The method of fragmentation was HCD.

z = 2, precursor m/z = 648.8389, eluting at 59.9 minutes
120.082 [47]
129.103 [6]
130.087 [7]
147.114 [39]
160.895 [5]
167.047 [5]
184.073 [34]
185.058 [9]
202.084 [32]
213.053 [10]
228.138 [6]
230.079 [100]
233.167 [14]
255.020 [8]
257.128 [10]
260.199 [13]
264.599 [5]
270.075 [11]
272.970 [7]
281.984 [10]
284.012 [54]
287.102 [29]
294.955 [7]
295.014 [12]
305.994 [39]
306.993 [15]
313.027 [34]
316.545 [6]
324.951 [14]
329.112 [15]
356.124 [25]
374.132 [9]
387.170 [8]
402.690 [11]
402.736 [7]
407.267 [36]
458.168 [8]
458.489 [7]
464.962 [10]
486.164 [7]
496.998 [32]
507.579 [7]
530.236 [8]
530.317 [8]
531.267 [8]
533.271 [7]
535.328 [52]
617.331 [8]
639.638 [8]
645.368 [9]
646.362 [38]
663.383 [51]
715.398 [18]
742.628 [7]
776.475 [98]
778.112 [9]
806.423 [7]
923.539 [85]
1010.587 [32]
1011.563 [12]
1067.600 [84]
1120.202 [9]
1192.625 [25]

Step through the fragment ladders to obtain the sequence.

With m/z 648.8389 and charge 2+, the precursor has a neutral mass of 1295.663 Da.

The y-ion series, read from the C-terminus, with a start of 19.018 (water plus a proton):
y1 147.114: +128.096 = K
y2 260.199: +113.085 = L/I
y3 407.267: +147.068 = F
y4 535.328: +128.061 = Q
y5 663.383: +128.055 = Q
y6 776.475: +113.092 = L/I
y7 923.539: +147.064 = F
y8 1010.587: +87.048 = S
y9 1067.600: +57.013 = G
Last y ion to MH+: 229.07 = perhaps D + N (order unknown)

Here is the b series, read from the N-terminus and starting from a proton (1.007):
b2 230.079: +229.072 = perhaps D + N (order unknown)
b3 287.102: +57.023 = G
b4 374.132: +87.030 = S

That gives [229.072 Da]GSFLQQFLK; these steps do not settle the rest. L = Leu or Ile.

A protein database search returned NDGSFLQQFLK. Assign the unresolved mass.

- ND: calculated 229.070, observed 229.072
Calculated mass 1295.651 Da; observed 1295.663 Da.

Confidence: very strong
Fragment ions: 120.082 imm. F, 129.103 y1-H2O, 130.087 y1-NH3, 147.114 y1, 202.084 a2, 213.053 b2-NH3, 230.079 b2, 257.128 internal QQ, 260.199 y2, 270.075 b3-NH3, 287.102 b3, 356.124 b4-H2O, 374.132 b4, 407.267 y3, 535.328 y4, 646.362 y5-NH3, 663.383 y5, 776.475 y6, 923.539 y7, 1010.587 y8, 1067.600 y9